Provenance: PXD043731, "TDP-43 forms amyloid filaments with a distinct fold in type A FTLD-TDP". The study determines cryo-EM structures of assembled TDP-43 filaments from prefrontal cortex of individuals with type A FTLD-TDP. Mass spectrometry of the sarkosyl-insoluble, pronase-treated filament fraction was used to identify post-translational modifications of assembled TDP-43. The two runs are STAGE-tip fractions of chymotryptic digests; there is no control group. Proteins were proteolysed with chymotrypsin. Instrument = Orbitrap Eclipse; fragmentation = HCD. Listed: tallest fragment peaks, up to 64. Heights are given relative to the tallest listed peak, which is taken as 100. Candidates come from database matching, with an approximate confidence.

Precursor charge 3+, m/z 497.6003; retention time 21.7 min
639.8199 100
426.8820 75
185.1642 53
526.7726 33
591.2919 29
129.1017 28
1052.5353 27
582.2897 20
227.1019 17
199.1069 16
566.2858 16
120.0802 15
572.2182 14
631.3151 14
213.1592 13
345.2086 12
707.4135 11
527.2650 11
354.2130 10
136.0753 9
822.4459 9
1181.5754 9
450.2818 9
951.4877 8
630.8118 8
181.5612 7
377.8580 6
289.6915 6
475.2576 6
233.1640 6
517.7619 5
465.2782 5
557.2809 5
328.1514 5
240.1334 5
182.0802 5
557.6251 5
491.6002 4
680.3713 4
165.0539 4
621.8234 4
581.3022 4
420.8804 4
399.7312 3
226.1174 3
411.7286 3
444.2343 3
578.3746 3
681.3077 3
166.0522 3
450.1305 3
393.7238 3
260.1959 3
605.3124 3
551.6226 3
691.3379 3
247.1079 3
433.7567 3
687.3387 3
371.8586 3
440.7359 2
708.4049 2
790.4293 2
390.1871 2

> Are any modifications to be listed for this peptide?
No, none to report.

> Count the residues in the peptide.
The peptide has 12 residues.

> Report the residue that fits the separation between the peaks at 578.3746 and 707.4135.
The observed gap, 129.0389, agrees with the residue mass of glutamate (E), 129.0426.

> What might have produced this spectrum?
1. LVPETEDEKKRF (99%)

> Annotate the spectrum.
450.2818 y3+ | 578.3746 y4+ | 289.6915 y4++ | 707.4135 y5+ | 354.2130 y5++ | 822.4459 y6+ | 411.7286 y6++ | 951.4877 y7+ | 1052.5353 y8+ | 526.7726 y8++ | 1181.5754 y9+ | 591.2919 y9++ | 639.8199 y10++ | 426.8820 y10+++ | 213.1592 b2+ | 345.2086 y5-H2O++ | 517.7619 y8-H2O++ | 582.2897 y9-H2O++ | 630.8118 y10-H2O++ | 185.1642 a2+ | 491.6002 precursor-H2O+++ | 199.1069 int(PE-CO) | 227.1019 int(PE) | 328.1514 int(PET) | 572.2182 int(PETED) | 120.0802 F immonium